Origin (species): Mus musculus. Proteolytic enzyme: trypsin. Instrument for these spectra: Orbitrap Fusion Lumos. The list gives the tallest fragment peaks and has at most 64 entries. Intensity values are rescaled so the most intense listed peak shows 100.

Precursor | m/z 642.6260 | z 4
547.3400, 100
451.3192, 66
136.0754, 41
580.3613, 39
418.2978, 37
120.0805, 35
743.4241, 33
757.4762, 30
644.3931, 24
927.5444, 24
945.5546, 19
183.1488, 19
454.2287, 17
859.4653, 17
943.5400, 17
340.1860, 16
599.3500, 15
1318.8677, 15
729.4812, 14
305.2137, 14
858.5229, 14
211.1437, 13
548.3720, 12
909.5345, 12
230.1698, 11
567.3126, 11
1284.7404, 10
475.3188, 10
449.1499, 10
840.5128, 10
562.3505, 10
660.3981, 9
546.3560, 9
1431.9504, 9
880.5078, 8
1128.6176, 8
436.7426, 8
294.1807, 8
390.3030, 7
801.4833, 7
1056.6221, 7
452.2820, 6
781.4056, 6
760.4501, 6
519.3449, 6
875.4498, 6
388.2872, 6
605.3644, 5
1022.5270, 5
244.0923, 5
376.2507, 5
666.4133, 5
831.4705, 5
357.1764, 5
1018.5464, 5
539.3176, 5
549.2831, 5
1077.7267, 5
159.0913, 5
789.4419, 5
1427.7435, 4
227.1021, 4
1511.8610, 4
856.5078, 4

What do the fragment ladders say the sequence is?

The 4+ precursor at m/z 642.6260 corresponds to a neutral mass of 2566.475 Da.

y ladder as read from the C-terminus, with water plus a proton (19.018) as the base:
y1 451.3192: +432.3014 = K(+304.21)
y2 580.3613: +129.0421 = E
y3 743.4241: +163.0628 = Y
y4 856.5078: +113.0837 = L/I
y5 943.5400: +87.0322 = S
y6 1056.6221: +113.0821 = L/I
Last y ion to whole peptide (MH+): 1510.86 = residues left unassigned

Here is the b series, read from the N-terminus and starting from a proton (1.007):
b1 418.2978: +417.2905 = L/I with the terminal +304.21
b2 547.3400: +129.0422 = E
b3 644.3931: +97.0531 = P
b4 757.4762: +113.0831 = L/I
b5 858.5229: +101.0467 = T
b6 945.5546: +87.0317 = S
b(n) 1284.7404: +339.1858 = residues left unassigned
b(n) 1511.8610: +227.1206 = a gap (could be A + R, or L/I + N, or Q + V, in either order)

Result: (+304.21)-LEPLTS[gap 339.1858][gap 227.1206]LSLYEK(+304.21), incomplete where a mass is shown. Each L may be isoleucine.

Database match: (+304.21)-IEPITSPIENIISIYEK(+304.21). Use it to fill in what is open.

339.1858: PIE, 339.179 by calculation
227.1206: NI, 227.127 by calculation
Peptide mass: 2566.476 Da (calculated).

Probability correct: 99%
Ion assignments:
mz,ion
547.3400,b2
451.3192,y1
136.0754,imm(Y)
580.3613,y2
418.2978,b1
743.4241,y3
757.4762,b4
644.3931,b3
927.5444,b6-H2O
945.5546,b6
183.1488,int PI-CO
454.2287,int PIEN
943.5400,y5
340.1860,int EPI
729.4812,a4
305.2137,tag ion
858.5229,b5
211.1437,int PI
567.3126,int PIENI
1284.7404,b9
840.5128,b5-H2O
562.3505,y2-H2O
390.3030,a1
1056.6221,y6
519.3449,a2
244.0923,int EN
357.1764,int IEN
227.1021,int EP
1511.8610,b11
856.5078,y4